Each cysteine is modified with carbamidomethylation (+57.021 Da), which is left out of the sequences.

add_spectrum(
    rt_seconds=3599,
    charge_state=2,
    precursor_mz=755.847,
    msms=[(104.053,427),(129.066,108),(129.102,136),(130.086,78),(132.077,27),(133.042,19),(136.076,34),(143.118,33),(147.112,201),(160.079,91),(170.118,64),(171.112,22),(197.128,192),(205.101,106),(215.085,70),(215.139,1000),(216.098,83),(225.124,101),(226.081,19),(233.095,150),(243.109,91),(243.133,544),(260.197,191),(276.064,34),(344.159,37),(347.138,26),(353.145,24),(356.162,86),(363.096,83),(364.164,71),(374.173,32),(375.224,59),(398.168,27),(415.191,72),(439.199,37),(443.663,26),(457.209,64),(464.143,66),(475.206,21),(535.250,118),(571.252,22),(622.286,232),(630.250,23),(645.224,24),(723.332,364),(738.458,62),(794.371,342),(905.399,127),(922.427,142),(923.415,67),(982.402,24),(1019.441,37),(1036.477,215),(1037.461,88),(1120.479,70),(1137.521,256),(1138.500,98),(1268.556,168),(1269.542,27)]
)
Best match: EIMTNQATSCDLK
How sure: confident, 99%
PTMs: only the fixed ones; Elemental formula: C60H103N17O24S2; Share of listed intensity explained: 81%; Bonds covered: 11 of 12; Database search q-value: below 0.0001; Measured neutral mass: 1509.679 Da; Order not fixed by the main ion series: E1-I2
Ion assignments:
- 104.05: imm(M)
- 129.10: y1-H2O
- 130.09: y1-NH3
- 133.04: imm(C(cam))
- 147.11: y1
- 205.10: int(MT-CO)
- 215.09: int(MT-H2O)
- 215.14: a2
- 216.10: int(TN)
- 225.12: b2-H2O
- 233.10: int(MT)
- 243.11: int(NQ)
- 243.13: b2
- 260.20: y2
- 276.06: int(CD)
- 347.14: int(MTN)
- 356.16: b3-H2O
- 363.10: int(SCD)
- 374.17: b3
- 375.22: y3
- 415.19: int(TNQA)
- 457.21: b4-H2O
- 464.14: int(TSCD)
- 535.25: y4
- 571.25: b5-H2O
- 622.29: y5
- 723.33: y6
- 794.37: y7
- 905.40: y8-NH3
- 922.43: y8
- 1019.44: y9-NH3
- 1036.48: y9
- 1137.52: y10
- 1268.56: y11

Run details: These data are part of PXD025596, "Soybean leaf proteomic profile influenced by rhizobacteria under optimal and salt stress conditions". Organism of origin: Glycine max. Sample conditions: material: leaf; setting: growth chamber, vermiculite; time: 28 days after planting. For digestion, trypsin was used. For these measurements the instrument was Q Exactive HF.